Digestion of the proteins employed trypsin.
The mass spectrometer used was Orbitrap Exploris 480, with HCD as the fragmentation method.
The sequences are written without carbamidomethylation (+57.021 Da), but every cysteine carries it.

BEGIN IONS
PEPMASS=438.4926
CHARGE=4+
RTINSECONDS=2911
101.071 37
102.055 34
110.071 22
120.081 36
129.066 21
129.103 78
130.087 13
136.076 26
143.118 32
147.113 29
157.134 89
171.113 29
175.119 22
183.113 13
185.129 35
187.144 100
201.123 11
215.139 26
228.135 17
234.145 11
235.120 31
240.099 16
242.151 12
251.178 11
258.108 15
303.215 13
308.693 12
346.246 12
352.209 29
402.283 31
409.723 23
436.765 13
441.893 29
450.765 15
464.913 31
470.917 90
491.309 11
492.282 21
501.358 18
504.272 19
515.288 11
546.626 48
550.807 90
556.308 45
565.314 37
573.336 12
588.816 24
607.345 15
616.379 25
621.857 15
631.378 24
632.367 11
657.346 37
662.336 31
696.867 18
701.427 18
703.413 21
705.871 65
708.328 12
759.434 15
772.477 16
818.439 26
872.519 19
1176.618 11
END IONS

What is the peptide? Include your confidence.
1. IGAVPHGLSTDSDVVKR (very high, 99%)

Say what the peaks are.
y13^3+	470.917
y13^2+	705.871
y16^3+	546.626
y12^2+	657.346
a2	143.118
y3	402.283
y6^2+	352.209
b2	171.113
y7	818.439
y5	616.379
y11^2+	588.816
y7^2+	409.723
y1	175.119
imm H	110.071
y6	703.413
y13-H2O^2+	696.867
GAV internal	228.135
y2	303.215
y5^2+	308.693
b3	242.151
y4^2+	251.178
y11	1176.618
Apparently also in the isolation window: ALEQLQDAVAKK, charge 3, m/z 438.58; its peaks: y1 147.113, b2 185.129, y3 346.246, y6 631.378, y7 759.434, y8 872.519